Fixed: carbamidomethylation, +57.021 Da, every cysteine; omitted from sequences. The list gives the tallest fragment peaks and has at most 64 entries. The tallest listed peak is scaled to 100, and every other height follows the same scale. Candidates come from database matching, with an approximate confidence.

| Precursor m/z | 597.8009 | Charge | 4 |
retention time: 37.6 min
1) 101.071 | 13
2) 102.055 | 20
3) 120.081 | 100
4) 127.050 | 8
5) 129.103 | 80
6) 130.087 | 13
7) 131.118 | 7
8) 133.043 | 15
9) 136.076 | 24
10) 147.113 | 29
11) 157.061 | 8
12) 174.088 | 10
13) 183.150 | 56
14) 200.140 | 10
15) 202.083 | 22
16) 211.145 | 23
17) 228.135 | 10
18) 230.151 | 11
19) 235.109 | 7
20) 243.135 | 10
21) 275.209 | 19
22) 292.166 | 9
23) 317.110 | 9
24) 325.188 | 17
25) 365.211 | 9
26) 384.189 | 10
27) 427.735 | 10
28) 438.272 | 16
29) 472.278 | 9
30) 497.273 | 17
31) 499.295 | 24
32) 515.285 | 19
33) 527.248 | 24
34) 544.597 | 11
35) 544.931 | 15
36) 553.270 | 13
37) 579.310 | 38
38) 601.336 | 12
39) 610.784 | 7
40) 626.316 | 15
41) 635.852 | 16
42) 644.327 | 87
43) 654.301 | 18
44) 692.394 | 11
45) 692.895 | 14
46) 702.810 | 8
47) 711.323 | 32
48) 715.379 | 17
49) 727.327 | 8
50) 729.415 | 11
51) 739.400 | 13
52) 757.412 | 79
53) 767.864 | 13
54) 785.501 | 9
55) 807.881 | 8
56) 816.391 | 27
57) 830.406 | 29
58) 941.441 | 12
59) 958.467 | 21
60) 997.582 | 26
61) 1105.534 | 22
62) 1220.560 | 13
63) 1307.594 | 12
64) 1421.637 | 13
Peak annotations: imm. Q = 101.071; imm. E = 102.055; imm. F = 120.081; y1-H2O = 129.103; y1-NH3 = 130.087; imm. Y = 136.076; y1 = 147.113; internal-NS-CO = 174.088; internal-IP-CO = 183.150; internal-LN-CO = 200.140; internal-NS = 202.083; internal-IP = 211.145; internal-LN = 228.135; internal-TK = 230.151; internal-LE = 243.135; y2 = 275.209; internal-YK = 292.166; internal-NSD = 317.110; internal-PLN = 325.188; b4-H2O = 384.189; b8++ = 427.735; y3 = 438.272; internal-TKLE = 472.278; b5-H2O = 497.273; b5 = 515.285; internal-PLNSD = 527.248; y13+++ = 544.597; y13+++ isotope = 544.931; y8++ = 553.270; y4 = 601.336; y9++ = 610.784; b6-H2O = 626.316; b6 = 644.327; y10++ = 654.301; y11-NH3++ = 702.810; y11++ = 711.323; y5 = 715.379; a7 = 729.415; b7-H2O = 739.400; b7 = 757.412; y12++ = 767.864; y13-NH3++ = 807.881; y13++ = 816.391; y6 = 830.406; y7-NH3 = 941.441; y7 = 958.467; y8 = 1105.534; y9 = 1220.560; y10 = 1307.594; y11 = 1421.637
Hits:
- GDTKLEIPLNSDFQDNYYKK	confident, 99%
Calculated mass: 2387.1645 Da
Precursor mass error: +4.2 ppm
Bonds covered: 15 of 19
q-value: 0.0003
Protein: Macrophage colony-stimulating factor 1 receptor (Csf1r, P09581)
Residues: 240-259
Neutral mass: 2387.174 Da
Order not fixed by the main ion series: G1-L5

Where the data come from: Organism: Mus musculus. Proteins from plasma digested with trypsin, peptides fractionated offline (Dionex Ultimate 3000), separated by Easy-nLC 1200 and measured on Orbitrap Exploris 480 or Q Exactive HF; DDA library runs, DIA for samples. Conditions of this sample: material: blood plasma. The peptides come from proteins digested with trypsin. Tandem mass spectra were obtained by HCD.